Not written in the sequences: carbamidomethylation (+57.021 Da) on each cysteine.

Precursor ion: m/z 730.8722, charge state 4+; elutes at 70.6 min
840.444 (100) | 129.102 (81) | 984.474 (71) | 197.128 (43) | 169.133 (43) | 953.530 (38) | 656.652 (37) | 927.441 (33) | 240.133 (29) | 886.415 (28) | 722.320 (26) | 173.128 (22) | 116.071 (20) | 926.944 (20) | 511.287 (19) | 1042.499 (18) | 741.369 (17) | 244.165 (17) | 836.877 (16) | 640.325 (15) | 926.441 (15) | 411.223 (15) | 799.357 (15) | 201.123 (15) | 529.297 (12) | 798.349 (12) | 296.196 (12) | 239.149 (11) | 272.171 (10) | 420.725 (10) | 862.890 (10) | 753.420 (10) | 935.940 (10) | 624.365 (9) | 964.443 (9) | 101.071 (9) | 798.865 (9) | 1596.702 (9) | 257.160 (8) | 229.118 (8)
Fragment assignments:
116.071,y(1)
244.165,y(2)
1042.499,y(9)
836.877,y(14)++
886.415,y(15)++
935.940,y(16)++
984.474,y(17)++
656.652,y(17)+++
201.123,b(2)
529.297,b(5)
741.369,b(7)
840.444,b(8)
420.725,b(8)++
953.530,b(9)
927.441,y(8)-H2O
926.944,y(16)-H2O++
511.287,b(5)-H2O
173.128,a(2)
169.133,int. PV-CO
197.128,int. PV
229.118,int. VE
257.160,int. QK
296.196,int. PVV
411.223,int. PVVD
101.071,immonium Q
Likeliest peptide: TVEKAPDVIPVVDEEEKPEESVEQKP, 0.90
Calculated mass: 2919.4601 Da
Precursor error: -0.1 ppm
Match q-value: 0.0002
Residues the ladder does not order: T1-V2, E3-A5, P6-D7, D13-K17, P18-Q24

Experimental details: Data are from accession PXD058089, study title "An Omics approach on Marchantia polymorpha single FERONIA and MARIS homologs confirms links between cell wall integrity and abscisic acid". Taxon: Marchantia polymorpha. Sample details: run type: fraction series; material: thallus with rhizoids; pooled conditions: Tak-1, Tak-2, Mpfer-1, Mpmri-1; extract: strong cation exchange fractionation; fraction: SCX fraction 5. Cleavage enzyme: trypsin. Spectra were recorded on Q Exactive Plus using HCD fragmentation.